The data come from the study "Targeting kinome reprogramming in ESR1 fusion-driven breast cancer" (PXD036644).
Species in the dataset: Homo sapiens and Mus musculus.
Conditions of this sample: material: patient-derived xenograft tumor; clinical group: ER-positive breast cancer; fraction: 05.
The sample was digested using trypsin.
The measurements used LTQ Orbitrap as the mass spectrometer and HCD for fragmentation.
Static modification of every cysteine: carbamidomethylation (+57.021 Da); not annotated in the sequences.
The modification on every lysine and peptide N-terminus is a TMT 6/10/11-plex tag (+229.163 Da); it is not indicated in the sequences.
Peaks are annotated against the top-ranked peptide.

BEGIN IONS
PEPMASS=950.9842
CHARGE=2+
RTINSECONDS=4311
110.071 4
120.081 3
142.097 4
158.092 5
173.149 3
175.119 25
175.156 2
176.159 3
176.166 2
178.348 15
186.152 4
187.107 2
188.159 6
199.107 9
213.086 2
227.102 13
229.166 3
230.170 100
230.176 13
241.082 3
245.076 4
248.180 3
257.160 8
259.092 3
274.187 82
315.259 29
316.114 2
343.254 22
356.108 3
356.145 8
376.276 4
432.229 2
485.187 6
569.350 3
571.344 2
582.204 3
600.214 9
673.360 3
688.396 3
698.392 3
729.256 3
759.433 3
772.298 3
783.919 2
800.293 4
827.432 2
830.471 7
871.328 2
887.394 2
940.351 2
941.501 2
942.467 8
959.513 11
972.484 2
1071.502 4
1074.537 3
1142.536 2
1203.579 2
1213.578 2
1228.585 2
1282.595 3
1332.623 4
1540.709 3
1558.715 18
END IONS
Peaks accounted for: y1 +R (175.119), y2 +V (274.187), y6 (688.396), y7 +A (759.433), y8 +A (830.471), y9 +E (959.513), y10 +D (1074.537), y11 +E (1203.579), y12 +E (1332.623), y14 +PE (1558.715), b1 +I (343.254), b3 +PE (569.350), b4 +E (698.392), b5 +E (827.432), b6 +D (942.467), b7 +E (1071.502), b8 +A (1142.536), b9 +A (1213.578), y1-NH3 (158.092), y2-NH3 (257.160), y9-H2O (941.501), y14-H2O (1540.709), b10-H2O (1282.595), a1 (315.259), int SV (187.107), int PE-CO (199.107), int PE (227.102), int EE-H2O (241.082), int ED (245.076), int EE (259.092), int DEA (316.114), int PEE (356.145), int PEEE (485.187), int PEEED (600.214), int PEEEDE (729.256), whole tag (230.170)
Top candidate: IPEEEDEAASVLDVR [99%]
Calculated monoisotopic mass: 1899.9628 Da | Mass error: -4.7 ppm | Bond coverage: 10 of 14 | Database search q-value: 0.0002 | From protein: REST corepressor 1 (Rcor1, Q8CFE3) | Protein positions: 461-475 | Taxon: Mus musculus